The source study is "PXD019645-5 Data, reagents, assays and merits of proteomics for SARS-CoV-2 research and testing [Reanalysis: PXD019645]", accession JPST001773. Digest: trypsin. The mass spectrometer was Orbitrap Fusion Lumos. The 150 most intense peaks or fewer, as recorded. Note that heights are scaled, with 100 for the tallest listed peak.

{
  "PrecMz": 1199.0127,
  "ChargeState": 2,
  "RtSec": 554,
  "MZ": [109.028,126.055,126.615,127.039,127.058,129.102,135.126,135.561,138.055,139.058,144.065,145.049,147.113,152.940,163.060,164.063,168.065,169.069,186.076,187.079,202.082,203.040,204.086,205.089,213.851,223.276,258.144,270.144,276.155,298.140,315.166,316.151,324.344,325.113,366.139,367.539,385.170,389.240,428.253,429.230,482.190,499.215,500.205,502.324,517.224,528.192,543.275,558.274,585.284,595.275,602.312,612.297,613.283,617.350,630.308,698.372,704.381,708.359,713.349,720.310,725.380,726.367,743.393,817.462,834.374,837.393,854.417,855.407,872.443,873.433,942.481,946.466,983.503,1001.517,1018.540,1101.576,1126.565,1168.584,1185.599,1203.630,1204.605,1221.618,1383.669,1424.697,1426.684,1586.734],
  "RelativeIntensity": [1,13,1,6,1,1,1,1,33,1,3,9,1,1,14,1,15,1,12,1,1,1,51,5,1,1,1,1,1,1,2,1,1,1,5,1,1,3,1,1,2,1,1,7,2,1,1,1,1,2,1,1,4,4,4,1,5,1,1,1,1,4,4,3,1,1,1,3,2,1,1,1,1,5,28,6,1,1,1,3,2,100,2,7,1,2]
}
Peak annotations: y2 = 276.155; y3 = 389.240; y4 = 502.324; y5 = 617.350; y6 = 704.381; y7 = 817.462; b3 = 315.166; b5 = 517.224; b6 = 630.308; b7 = 743.393; b8 = 872.443; y1-H2O = 129.102; y2-H2O = 258.144; b5-H2O = 499.215; b6-NH3 = 613.283; b7-NH3 = 726.367; b8-NH3 = 855.407; a6 = 602.312; ox HexNAc fragment = 138.055; ox HexNAc fragment = 144.065; ox HexNAc-2H2O = 168.065; ox HexNAc-H2O = 186.076; ox HexNAc = 204.086; ox HexHexNAc = 366.139; Y0 = 1018.540; Y1 = 1221.618; Y2 = 1424.697; internal LSD-H2O = 298.140; internal LSD = 316.151; ox HexNAc fragment isotope = 139.058; ox HexNAc-2H2O isotope = 169.069; ox HexNAc-H2O isotope = 187.079; ox HexNAc isotope = 205.089
ID: SN(+1378.48)LSDLLEK [90%]
PTMs: an N-glycan of composition HexNAc2Hex6 on N2
Calculated monoisotopic mass: 2396.0099 Da
Neutral mass: 2396.011 Da
Order not fixed by the main ion series: S1-N2